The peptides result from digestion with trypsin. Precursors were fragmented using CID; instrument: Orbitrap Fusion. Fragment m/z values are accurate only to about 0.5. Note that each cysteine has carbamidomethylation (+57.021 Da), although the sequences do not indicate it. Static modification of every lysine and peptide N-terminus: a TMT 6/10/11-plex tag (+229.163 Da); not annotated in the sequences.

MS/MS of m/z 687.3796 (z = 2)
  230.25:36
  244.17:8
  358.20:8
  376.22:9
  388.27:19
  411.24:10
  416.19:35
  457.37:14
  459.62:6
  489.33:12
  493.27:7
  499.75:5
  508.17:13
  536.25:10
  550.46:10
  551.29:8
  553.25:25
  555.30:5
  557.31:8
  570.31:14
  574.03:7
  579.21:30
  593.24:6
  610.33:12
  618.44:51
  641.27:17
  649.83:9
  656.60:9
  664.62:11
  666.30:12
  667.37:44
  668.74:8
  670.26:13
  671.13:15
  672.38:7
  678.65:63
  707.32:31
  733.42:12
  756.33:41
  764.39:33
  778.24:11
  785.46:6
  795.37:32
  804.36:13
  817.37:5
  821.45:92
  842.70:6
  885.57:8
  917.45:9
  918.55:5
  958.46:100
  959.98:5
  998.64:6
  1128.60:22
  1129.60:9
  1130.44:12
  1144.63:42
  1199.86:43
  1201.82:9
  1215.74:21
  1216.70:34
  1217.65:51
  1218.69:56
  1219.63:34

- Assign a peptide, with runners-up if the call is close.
  WYQGGPPIAR
Confidence in the match: 99%

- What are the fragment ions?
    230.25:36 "unknown"
  244.17:8 "unknown"
  358.20:8 "unknown"
  376.22:9 "unknown"
  388.27:19 "a1"
  411.24:10 "unknown"
  416.19:35 "b1"
  457.37:14 "unknown"
  459.62:6 "unknown"
  489.33:12 "unknown"
  493.27:7 "unknown"
  499.75:5 "unknown"
  508.17:13 "unknown"
  536.25:10 "y5-NH3"
  550.46:10 "unknown"
  551.29:8 "unknown"
  553.25:25 "y5"
  555.30:5 "unknown"
  557.31:8 "unknown"
  570.31:14 "unknown"
  574.03:7 "unknown"
  579.21:30 "b2"
  593.24:6 "y6-NH3"
  610.33:12 "y6"
  618.44:51 "unknown"
  641.27:17 "unknown"
  649.83:9 "unknown"
  656.60:9 "unknown"
  664.62:11 "unknown"
  666.30:12 "unknown"
  667.37:44 "y7"
  668.74:8 "unknown"
  670.26:13 "unknown"
  671.13:15 "unknown"
  672.38:7 "unknown"
  678.65:63 "precursor-H2O^2"
  707.32:31 "b3"
  733.42:12 "unknown"
  756.33:41 "unknown"
  764.39:33 "b4"
  778.24:11 "unknown"
  785.46:6 "unknown"
  795.37:32 "y8"
  804.36:13 "b5-NH3"
  817.37:5 "unknown"
  821.45:92 "b5"
  842.70:6 "unknown"
  885.57:8 "unknown"
  917.45:9 "unknown"
  918.55:5 "unknown"
  958.46:100 "y9"
  959.98:5 "unknown"
  998.64:6 "unknown"
  1128.60:22 "b8"
  1129.60:9 "b8+i"
  1130.44:12 "unknown"
  1144.63:42 "unknown"
  1199.86:43 "unknown"
  1201.82:9 "unknown"
  1215.74:21 "unknown"
  1216.70:34 "unknown"
  1217.65:51 "unknown"
  1218.69:56 "unknown"
  1219.63:34 "unknown"

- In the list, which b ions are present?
  b1, b2, b3, b4, b5 and b8.

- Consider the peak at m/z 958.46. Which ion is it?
  The peak at m/z 958.46 is assigned to y9, which represents the last 9 residues (YQGGPPIAR), charge 1+.